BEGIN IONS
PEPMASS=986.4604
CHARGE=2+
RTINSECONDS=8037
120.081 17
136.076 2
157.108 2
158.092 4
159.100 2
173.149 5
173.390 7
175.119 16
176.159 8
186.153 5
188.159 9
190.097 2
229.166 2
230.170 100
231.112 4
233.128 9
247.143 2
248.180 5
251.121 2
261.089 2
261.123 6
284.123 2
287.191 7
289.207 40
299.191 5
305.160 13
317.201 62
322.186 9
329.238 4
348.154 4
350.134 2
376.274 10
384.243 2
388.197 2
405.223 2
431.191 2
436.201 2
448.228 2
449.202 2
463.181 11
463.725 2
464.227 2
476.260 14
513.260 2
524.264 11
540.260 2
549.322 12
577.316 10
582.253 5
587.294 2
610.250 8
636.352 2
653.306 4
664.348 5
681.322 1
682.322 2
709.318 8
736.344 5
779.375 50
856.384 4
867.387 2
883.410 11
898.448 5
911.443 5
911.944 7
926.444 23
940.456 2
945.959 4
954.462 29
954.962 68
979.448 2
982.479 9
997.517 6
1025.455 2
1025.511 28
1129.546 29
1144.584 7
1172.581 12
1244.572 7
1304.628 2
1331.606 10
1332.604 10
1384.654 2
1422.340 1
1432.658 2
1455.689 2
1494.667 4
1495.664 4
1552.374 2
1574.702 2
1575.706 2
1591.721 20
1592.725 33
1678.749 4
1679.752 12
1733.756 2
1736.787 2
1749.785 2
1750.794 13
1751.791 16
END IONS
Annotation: 175.12 = y1 +R | 322.19 = y2 +F | 524.26 = y4 +AM | 653.31 = y5 +E | 317.20 = b1 +[+229.1629]-S | 577.32 = b3 +PY | 664.35 = b4 +S | 779.38 = b5 +D | 926.44 = b6 +F | 1025.51 = b7 +V | 1172.58 = b8 +F | 157.11 = y1-H2O | 158.09 = y1-NH3 | 305.16 = y2-NH3 | 436.20 = y3-NH3 | 736.34 = y6-CH4SO | 883.41 = y7-CH4SO | 982.48 = y8-CH4SO | 1129.55 = y9-CH4SO | 1244.57 = y10-CH4SO | 1331.61 = y11-CH4SO | 1494.67 = y12-CH4SO | 1591.72 = y13-CH4SO | 1384.65 = b10-CH4SO | 1455.69 = b11-CH4SO | 289.21 = a1 | 549.32 = a3 | 636.35 = a4 | 898.45 = a6 | 997.52 = a7 | 1144.58 = a8 | 954.46 = p-CH4SO²⁺ | 348.15 = int PYS | 350.13 = int SDF | 449.20 = int SDFV | 463.18 = int PYSD | 610.25 = int PYSDF | 709.32 = int PYSDFV | 120.08 = imm F | 136.08 = imm Y | 230.17 = cleaved tag | 1332.60 = y11-CH4SO+i | 1495.66 = y12-CH4SO+i | 1592.73 = y13-CH4SO+i
Likeliest peptide: [+229.1629]-SPYSDFVFM[+15.9949]EAMFR, 0.98
Mods: a TMT 6/10/11-plex tag on the N-terminus and oxidation on M9; Formula: C88[13C]4H131N18[15N]O25S2; Error: -2.4 ppm; Backbone bonds with an ion: 11 of 13; Species: Drosophila melanogaster; Observed mass: 1970.906 Da; Order not shown by the fragments: P2-Y3, A11-M12

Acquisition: Species: Drosophila melanogaster. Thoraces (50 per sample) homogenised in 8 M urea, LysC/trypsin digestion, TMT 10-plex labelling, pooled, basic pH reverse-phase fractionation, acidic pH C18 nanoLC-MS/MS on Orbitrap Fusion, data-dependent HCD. Conditions of this sample: run type: fraction series; strain: w1118; material: thorax (skeletal muscle), male; mixed conditions: age 1 week and 8 weeks; fraction: 3. Proteolysis: trypsin. Data were collected with HCD fragmentation on Orbitrap Fusion.